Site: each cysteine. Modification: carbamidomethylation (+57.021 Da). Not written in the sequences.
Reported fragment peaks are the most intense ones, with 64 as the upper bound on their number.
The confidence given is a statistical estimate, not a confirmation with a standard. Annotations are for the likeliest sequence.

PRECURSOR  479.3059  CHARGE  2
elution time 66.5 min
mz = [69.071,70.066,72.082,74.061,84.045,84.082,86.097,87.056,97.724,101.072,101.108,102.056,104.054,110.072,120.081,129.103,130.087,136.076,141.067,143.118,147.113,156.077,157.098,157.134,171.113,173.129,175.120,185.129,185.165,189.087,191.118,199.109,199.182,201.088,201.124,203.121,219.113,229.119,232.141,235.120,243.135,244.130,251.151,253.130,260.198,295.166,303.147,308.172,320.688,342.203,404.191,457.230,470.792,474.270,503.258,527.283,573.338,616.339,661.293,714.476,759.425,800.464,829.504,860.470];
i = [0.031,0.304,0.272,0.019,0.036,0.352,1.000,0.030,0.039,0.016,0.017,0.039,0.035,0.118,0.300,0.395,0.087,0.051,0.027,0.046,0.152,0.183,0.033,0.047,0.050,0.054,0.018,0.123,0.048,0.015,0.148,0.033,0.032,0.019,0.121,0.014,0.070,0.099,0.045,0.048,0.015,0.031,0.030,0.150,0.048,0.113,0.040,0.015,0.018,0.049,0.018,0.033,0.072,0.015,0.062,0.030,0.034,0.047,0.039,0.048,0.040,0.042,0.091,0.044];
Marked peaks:
147.113: y1
260.198: y2
714.476: y6
829.504: y7
244.130: b2
129.103: y1-H2O
130.087: y1-NH3
101.108: a1
470.792: parent-NH3(2+)
342.203: internal LVE
457.230: internal DLVE
72.082: imm. V
84.045: imm. E-H2O
84.082: imm. K-NH3
86.097: imm. L/I
102.056: imm. E
Best match: KDLVEILK
Confidence: very low
Observed mass: 956.597 Da

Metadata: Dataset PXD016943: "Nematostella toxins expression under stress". Taxon: Nematostella vectensis. The study asks how abiotic stress affects venom (toxin) production in the sea anemone Nematostella vectensis from populations along a latitudinal cline. For proteomics, female polyps from a Massachusetts and a North Carolina population were exposed to a combined stress (heat, salinity, UV) or kept at control conditions, and their proteomes were compared by label-free quantification, with control and stress samples run in pairs and technical triplicates. Conditions of this sample: material: whole polyps (3 females pooled); strain: North Carolina population; treatment: control (20 °C, normal conditions). Cleavage enzyme: trypsin. Fragment spectra were generated by HCD and measured on Q Exactive.